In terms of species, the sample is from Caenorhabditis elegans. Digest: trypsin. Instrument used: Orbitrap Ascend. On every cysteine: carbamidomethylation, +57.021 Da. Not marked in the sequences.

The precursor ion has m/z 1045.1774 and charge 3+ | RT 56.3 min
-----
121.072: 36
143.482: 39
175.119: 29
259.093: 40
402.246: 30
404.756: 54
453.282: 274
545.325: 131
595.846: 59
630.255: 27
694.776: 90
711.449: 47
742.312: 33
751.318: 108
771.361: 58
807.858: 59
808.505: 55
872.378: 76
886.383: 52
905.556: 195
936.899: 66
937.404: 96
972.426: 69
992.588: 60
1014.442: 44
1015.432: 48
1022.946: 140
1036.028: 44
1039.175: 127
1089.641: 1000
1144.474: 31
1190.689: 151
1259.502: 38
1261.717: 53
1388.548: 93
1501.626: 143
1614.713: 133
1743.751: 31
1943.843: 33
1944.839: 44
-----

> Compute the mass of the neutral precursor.
Evaluating 3 × (m/z − 1.00728) gives 3132.510 Da.

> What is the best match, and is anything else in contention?
RQVEEEDEEDELIEEATPSPPPIVVQR [almost certain]

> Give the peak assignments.
175.119: y1; 259.093: internal EE; 402.246: y3; 404.756: y7(2+); 453.282: y8(2+); 545.325: y10(2+); 595.846: y11(2+); 630.255: b10(2+); 694.776: b11(2+); 711.449: y6; 742.312: b12-H2O(2+); 751.318: b12(2+); 771.361: b6; 807.858: b13(2+); 808.505: y7; 872.378: b14(2+); 886.383: b7; 905.556: y8; 936.899: b15(2+); 937.404: b15(2+) M+1; 972.426: b16(2+); 992.588: y9; 1015.432: b8; 1022.946: b17(2+); 1039.175: p-H2O(3+); 1089.641: y10; 1144.474: b9; 1190.689: y11; 1259.502: b10; 1261.717: y12; 1388.548: b11; 1501.626: b12; 1614.713: b13; 1743.751: b14; 1943.843: b16; 1944.839: b16 M+1

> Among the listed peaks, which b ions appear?
b6, b7, b8, b9, b10, b11, b12, b13, b14, b15, b16 and b17.